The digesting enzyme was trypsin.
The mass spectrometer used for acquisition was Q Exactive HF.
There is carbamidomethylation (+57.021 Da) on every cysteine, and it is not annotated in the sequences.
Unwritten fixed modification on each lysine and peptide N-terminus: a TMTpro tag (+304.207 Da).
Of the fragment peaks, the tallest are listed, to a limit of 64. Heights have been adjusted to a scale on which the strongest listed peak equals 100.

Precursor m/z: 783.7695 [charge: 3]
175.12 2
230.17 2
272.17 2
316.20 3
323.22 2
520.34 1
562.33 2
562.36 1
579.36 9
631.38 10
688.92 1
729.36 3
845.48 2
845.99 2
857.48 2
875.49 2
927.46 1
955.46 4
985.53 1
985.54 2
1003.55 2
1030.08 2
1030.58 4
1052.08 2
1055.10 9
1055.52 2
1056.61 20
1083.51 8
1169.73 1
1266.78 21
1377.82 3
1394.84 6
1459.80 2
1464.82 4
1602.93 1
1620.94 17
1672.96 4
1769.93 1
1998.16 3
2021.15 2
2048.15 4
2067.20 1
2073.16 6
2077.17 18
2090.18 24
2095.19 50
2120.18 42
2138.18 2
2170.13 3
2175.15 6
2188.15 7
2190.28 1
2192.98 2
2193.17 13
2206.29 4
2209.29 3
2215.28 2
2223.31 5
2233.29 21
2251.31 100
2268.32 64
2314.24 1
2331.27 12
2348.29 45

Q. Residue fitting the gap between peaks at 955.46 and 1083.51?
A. A difference of 128.05 is observed; it matches glutamine (Q), residue mass 128.06.

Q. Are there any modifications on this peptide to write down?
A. Yes. Modification(s): phosphorylation on S3.

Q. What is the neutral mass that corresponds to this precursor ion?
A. From (m/z − 1.00728) × 3 we get 2348.287 Da.

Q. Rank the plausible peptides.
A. TRS[Phospho]PEQPGTKPPLPR - confident

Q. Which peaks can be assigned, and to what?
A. 175.12 [y1], 272.17 [y2], 316.20 [b3-98(2+)], 562.33 [y5-17], 562.36 [b2], 579.36 [y5], 631.38 [b3-98], 688.92 [y10-18(2+)], 729.36 [b3], 845.48 [y13-98(2+)], 845.99 [y13-98(2+) isotope], 857.48 [b5-98], 927.46 [a5], 955.46 [b5], 985.54 [b6-98], 1055.52 [a6], 1083.51 [b6], 1169.73 [y8], 1266.78 [y9], 1377.82 [y10-17], 1394.84 [y10], 1602.93 [y12-18], 1620.94 [y12], 1672.96 [b10-98], 1769.93 [y13-18]

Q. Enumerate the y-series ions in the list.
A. y1, y2, y5, y8, y9, y10 and y12.

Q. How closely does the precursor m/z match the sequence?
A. Taking 783.7694 as the calculated m/z, the error equals +0.2 ppm.

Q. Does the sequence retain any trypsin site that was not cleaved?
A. The peptide has 1, after R2.

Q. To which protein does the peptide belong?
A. CRACD like (Cracdl, A0A8I6AQQ3), residues 943 to 957 (shared; other genes: 1).